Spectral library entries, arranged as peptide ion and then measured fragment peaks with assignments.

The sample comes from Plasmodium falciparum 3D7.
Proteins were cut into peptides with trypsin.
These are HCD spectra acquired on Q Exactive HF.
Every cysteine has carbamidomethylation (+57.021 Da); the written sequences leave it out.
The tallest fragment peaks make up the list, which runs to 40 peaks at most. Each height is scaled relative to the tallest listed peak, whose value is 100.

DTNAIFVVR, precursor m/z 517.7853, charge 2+
1. 72.081,40 imm. V
2. 84.081,13
3. 86.097,87 imm. L/I
4. 87.056,38 imm. N
5. 88.040,36 a1
6. 89.060,39
7. 120.081,23 imm. F
8. 133.086,68
9. 136.075,54
10. 144.065,38
11. 158.092,15 y1-NH3
12. 173.128,10
13. 175.119,40 y1
14. 177.112,34
15. 185.165,10
16. 186.087,13 internal-NA
17. 189.087,43 a2
18. 199.071,24 b2-H2O
19. 213.090,18
20. 217.081,18 b2
21. 218.082,12
22. 220.521,29
23. 257.160,17 y2-NH3
24. 265.993,11
25. 270.108,14
26. 274.017,12
27. 274.186,11 y2
28. 306.139,11
29. 308.005,20
30. 313.113,20 b3-H2O
31. 331.124,20 b3
32. 373.254,16 y3
33. 402.161,23 b4
34. 415.253,61
35. 520.323,100 y4
36. 633.407,54 y5
37. 675.358,10
38. 704.444,36 y6
39. 818.489,38 y7
40. 822.426,10
Certainty: 99%

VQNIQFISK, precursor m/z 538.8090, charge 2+
1. 84.045,10 imm. Q-NH3
2. 84.081,28 imm. K-NH3
3. 86.097,100 imm. L/I
4. 97.029,14
5. 101.071,11 imm. Q
6. 110.072,13
7. 117.102,31
8. 120.081,19 imm. F
9. 129.102,24 y1-H2O
10. 130.086,9 y1-NH3
11. 133.043,23
12. 136.076,52
13. 147.112,14 y1
14. 173.128,20
15. 175.119,42
16. 194.081,7
17. 200.139,12 a2
18. 211.107,13 b2-NH3
19. 220.310,23
20. 228.134,27 b2
21. 234.144,18 y2
22. 249.159,8
23. 251.102,42
24. 280.110,7
25. 286.150,13
26. 299.060,12
27. 301.058,14
28. 347.227,8 y3
29. 356.192,17 internal-QNI
30. 391.194,12
31. 480.270,9 y8-H2O(2+)
32. 490.262,16
33. 494.295,10 y4
34. 503.259,10 internal-NIQF
35. 507.221,17
36. 516.227,17
37. 622.359,7 y5
38. 637.330,23
39. 797.361,16
40. 849.484,11 y7
Certainty: 99%